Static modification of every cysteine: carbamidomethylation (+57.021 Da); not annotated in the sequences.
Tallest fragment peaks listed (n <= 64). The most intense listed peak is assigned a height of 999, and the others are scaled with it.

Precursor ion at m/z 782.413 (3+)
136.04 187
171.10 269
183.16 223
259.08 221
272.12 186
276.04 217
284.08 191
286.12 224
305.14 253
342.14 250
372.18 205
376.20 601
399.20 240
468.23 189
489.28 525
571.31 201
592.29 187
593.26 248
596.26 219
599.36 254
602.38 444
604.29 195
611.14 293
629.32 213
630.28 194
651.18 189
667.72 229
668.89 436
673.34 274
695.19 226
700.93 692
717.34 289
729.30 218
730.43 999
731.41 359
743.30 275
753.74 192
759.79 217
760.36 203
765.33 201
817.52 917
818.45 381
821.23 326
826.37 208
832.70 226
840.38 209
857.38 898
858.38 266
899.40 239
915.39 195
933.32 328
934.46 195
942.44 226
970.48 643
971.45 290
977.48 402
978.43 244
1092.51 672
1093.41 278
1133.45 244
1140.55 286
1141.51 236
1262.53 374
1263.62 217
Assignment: VKEEIEEIIGLDCSGAILASAK - 99%
Modified residues: only the fixed ones | Calculated mass: 2344.2196 Da | Protein: Elongation factor 4 (lepA, Q112D2) | Position in protein: 148-169 | Species: Trichodesmium erythraeum
Peak assignments: 305.14 y(3), 376.20 y(4), 468.23 b(4)-H2O, 489.28 y(5), 571.31 a(5) or b(10) 2+, 599.36 b(5), 602.38 y(6), 673.34 y(7), 730.43 y(8), 731.41 y(8) isotope, 765.33 b(13) 2+, 817.52 y(9), 818.45 y(9) isotope, 840.38 b(7)-NH3, 857.38 b(7), 858.38 b(7) isotope, 970.48 b(8), 971.45 b(8) isotope, 977.48 y(10), 978.43 y(10) isotope, 1092.51 y(11), 1093.41 y(11) isotope, 1140.55 b(10), 1141.51 b(10) isotope, 1262.53 y(13), 1263.62 y(13) isotope

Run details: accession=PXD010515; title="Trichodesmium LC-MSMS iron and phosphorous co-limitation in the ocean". This sample is of Trichodesmium erythraeum IMS101 origin. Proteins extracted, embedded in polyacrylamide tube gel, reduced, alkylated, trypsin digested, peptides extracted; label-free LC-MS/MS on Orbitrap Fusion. Proteins were proteolysed with trypsin. Acquisition was done on Orbitrap Fusion. Fragment tolerance: 0.5 m/z.